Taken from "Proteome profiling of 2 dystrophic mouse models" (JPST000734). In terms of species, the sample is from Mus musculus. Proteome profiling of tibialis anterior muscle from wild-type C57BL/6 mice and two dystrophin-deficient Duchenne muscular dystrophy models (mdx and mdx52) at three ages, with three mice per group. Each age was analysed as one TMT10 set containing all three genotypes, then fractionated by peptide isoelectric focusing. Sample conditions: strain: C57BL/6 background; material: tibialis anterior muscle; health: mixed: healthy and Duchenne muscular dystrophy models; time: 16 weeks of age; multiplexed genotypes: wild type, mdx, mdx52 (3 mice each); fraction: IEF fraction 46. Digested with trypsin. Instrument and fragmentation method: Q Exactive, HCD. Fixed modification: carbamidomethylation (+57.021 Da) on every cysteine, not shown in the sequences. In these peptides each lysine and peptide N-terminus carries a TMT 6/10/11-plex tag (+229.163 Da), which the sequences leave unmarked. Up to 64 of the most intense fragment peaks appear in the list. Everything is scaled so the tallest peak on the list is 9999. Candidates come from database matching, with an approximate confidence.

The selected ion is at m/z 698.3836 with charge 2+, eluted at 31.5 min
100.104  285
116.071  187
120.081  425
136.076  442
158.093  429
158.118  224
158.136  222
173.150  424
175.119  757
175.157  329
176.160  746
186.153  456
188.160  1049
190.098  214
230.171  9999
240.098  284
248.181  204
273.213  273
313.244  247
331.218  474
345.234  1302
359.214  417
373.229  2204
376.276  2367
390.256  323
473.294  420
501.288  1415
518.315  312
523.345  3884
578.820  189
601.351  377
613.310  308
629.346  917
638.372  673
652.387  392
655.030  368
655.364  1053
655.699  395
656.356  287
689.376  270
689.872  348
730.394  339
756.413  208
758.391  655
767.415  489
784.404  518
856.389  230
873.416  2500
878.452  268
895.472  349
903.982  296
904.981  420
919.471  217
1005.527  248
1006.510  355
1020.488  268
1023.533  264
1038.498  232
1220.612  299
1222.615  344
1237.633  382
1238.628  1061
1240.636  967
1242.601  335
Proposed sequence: E[+14.0157]QQEDFK [0.90]
Modifications: methylation on E1
Formula: C56[13C]8H100N12[15N]2O20
Calculated monoisotopic mass: 1394.7447 Da
Error: +5.7 ppm
Matched intensity: 65%
Source protein: Myosin light chain 1/3, skeletal muscle isoform (Myl1, P05977)
Species: Mus musculus
Observed mass: 1394.753 Da
Order not shown by the fragments: none
Peaks accounted for:
100.104  285 <?>
116.071  187 <?>
120.081  425 <F immonium>
136.076  442 <?>
158.093  429 <?>
158.118  224 <?>
158.136  222 <?>
173.150  424 <?>
175.119  757 <?>
175.157  329 <?>
176.160  746 <?>
186.153  456 <?>
188.160  1049 <?>
190.098  214 <?>
230.171  9999 <whole tag>
240.098  284 <?>
248.181  204 <?>
273.213  273 <?>
313.244  247 <?>
331.218  474 <?>
345.234  1302 <a1>
359.214  417 <?>
373.229  2204 <b1>
376.276  2367 <y1>
390.256  323 <?>
473.294  420 <a2>
501.288  1415 <b2>
518.315  312 <?>
523.345  3884 <y2>
578.820  189 <?>
601.351  377 <a3>
613.310  308 <?>
629.346  917 <b3>
638.372  673 <y3>
652.387  392 <?>
655.030  368 <?>
655.364  1053 <?>
655.699  395 <?>
656.356  287 <?>
689.376  270 <parent-H2O++>
689.872  348 <parent-NH3++>
730.394  339 <a4>
756.413  208 <?>
758.391  655 <b4>
767.415  489 <y4>
784.404  518 <?>
856.389  230 <b5-NH3>
873.416  2500 <b5>
878.452  268 <y5-NH3>
895.472  349 <y5>
903.982  296 <?>
904.981  420 <?>
919.471  217 <?>
1005.527  248 <y6-H2O>
1006.510  355 <y6-NH3>
1020.488  268 <b6>
1023.533  264 <y6>
1038.498  232 <?>
1220.612  299 <?>
1222.615  344 <?>
1237.633  382 <?>
1238.628  1061 <?>
1240.636  967 <?>
1242.601  335 <?>